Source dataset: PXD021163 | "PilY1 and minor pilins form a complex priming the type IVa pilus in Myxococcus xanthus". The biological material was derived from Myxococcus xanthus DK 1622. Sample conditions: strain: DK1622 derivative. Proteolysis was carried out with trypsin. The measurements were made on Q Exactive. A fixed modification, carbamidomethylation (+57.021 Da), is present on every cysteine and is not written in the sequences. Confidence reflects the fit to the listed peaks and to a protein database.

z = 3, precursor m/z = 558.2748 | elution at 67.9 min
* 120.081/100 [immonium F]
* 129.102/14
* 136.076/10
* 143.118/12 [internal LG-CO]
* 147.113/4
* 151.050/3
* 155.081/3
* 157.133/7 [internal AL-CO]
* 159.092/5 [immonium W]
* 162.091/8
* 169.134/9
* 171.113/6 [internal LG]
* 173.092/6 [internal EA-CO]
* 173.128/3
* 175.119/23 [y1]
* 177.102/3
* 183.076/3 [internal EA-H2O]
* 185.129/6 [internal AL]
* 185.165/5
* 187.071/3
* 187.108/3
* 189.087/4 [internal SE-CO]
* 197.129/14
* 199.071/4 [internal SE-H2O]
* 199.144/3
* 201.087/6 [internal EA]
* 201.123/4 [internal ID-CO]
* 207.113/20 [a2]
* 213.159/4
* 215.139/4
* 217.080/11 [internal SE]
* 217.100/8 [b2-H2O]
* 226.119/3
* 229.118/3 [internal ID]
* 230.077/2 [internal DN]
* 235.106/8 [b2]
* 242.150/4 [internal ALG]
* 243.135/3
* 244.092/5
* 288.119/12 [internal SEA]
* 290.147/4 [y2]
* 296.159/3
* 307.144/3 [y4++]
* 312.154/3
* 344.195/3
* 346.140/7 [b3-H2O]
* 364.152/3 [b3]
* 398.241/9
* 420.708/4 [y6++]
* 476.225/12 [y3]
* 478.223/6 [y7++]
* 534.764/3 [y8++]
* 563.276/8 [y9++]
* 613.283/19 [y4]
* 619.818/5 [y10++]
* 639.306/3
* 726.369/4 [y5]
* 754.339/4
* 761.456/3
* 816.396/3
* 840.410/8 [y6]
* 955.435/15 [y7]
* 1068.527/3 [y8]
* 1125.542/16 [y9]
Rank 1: FSEALGIDNIHWDR - 99%
Modifications: none
Formula: C75H109N21O23
Intensity explained: 73%
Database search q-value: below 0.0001
From protein: Diiron oxygenase (MXAN_1292, Q1DCS4)
Position in protein: 322-335
Organism: Myxococcus xanthus
Measured neutral mass: 1671.803 Da
Residues whose order the peaks leave open: F1-S2